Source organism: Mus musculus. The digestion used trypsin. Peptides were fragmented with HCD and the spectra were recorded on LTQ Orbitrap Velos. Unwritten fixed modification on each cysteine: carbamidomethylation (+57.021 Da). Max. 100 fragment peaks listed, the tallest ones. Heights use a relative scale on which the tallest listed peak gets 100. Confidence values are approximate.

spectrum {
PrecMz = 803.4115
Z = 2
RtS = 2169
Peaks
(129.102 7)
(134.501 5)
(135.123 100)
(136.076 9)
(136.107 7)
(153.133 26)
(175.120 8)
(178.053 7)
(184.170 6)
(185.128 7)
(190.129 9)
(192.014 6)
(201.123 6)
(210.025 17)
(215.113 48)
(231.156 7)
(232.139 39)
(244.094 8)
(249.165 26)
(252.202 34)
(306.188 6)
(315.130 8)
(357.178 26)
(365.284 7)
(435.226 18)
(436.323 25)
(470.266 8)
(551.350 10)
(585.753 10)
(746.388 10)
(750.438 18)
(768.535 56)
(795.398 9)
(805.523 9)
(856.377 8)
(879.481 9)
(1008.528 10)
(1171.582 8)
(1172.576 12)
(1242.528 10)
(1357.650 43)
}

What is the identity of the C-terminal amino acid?
Lysine [K].

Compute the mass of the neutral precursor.
1604.808 Da, i.e. (m/z − 1.00728) × 2.

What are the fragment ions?
153.13: y1+
252.20: y2+
365.28: y3+
436.32: y4+
551.35: y5+
750.44: y7+
879.48: y8+
1008.53: y9+
1171.58: y10+
1357.65: y12+
746.39: y13++
249.17: b2+
306.19: b3+
435.23: b4+
856.38: b7+
585.75: b10++
135.12: y1-H2O+
136.11: y1-NH3+
231.16: b2-H2O+
232.14: b2-NH3+
185.13: int. AI
244.09: int. QD
315.13: int. AQD
136.08: imm(Y)
1172.58: y10+ 13C

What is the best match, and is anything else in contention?
NK[Label:13C(6)]GEYEEAQDAIVK[Label:13C(6)]
Estimated probability: 99%

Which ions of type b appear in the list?
b2, b3, b4, b7 and b10.